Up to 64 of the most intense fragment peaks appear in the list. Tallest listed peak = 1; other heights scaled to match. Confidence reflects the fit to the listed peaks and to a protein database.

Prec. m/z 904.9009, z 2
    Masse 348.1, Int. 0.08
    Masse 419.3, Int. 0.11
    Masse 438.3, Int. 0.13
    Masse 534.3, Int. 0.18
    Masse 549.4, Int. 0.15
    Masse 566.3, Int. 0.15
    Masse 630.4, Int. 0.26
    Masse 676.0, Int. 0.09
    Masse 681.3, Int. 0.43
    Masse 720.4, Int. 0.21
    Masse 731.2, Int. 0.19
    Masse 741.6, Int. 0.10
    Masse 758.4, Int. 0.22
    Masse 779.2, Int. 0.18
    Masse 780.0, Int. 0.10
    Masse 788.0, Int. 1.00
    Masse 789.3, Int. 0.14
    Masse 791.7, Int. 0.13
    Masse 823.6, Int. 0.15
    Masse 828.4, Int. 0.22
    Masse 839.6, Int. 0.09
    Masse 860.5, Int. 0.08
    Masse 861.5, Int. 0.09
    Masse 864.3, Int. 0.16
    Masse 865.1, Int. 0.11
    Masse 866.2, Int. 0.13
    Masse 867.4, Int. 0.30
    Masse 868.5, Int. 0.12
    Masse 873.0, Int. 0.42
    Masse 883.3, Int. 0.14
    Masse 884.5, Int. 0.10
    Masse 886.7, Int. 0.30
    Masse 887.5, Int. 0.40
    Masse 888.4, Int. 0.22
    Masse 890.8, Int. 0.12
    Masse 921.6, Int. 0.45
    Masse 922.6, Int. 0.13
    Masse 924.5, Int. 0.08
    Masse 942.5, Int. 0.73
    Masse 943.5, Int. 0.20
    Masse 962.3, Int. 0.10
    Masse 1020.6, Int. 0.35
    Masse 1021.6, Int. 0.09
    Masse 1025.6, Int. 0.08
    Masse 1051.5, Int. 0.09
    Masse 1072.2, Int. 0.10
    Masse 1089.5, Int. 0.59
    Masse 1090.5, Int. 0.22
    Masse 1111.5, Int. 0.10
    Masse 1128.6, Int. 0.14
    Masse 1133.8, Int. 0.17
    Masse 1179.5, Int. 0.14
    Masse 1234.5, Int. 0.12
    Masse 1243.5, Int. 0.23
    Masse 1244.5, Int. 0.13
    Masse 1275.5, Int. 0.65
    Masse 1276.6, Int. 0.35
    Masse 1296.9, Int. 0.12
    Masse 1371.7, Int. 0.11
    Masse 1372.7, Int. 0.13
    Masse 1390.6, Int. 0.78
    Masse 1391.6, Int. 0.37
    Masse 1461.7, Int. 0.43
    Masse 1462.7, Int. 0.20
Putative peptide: YALADWM(+15.99)NFDQGSFK
Probability correct: 0.99
Lower-ranked matches: none
Mods: oxidation on M7 | Elemental formula: C83H113N19O25S | Calculated monoisotopic mass: 1807.7876 Da | Error: -0.2 ppm | Share of listed intensity explained: 58% | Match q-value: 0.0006 | Taxon: Butyrivibrio fibrisolvens | Observed mass: 1807.787 Da | Stretches of unproven order: G12-K15
Identified fragments:
348.1 b3+
419.3 b4+
438.3 y4+
534.3 b5+
566.3 y5+
681.3 y6+
720.4 b6+
788.0 y13++
823.6 y14++
828.4 y7+
867.4 b7+
868.5 b7+ iso1
942.5 y8+
943.5 y8+ iso1
1089.5 y9+
1090.5 y9+ iso1
1111.5 b9-NH3+
1128.6 b9+
1243.5 b10+
1244.5 b10+ iso1
1275.5 y10+
1276.6 y10+ iso1
1371.7 b11+
1390.6 y11+
1391.6 y11+ iso1
1461.7 y12+
1462.7 y12+ iso1

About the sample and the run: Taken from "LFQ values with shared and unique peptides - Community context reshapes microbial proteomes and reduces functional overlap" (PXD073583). The protease here was trypsin. MS2 fragmentation method: CID. MS2 resolution: low (0.5 m/z tolerance).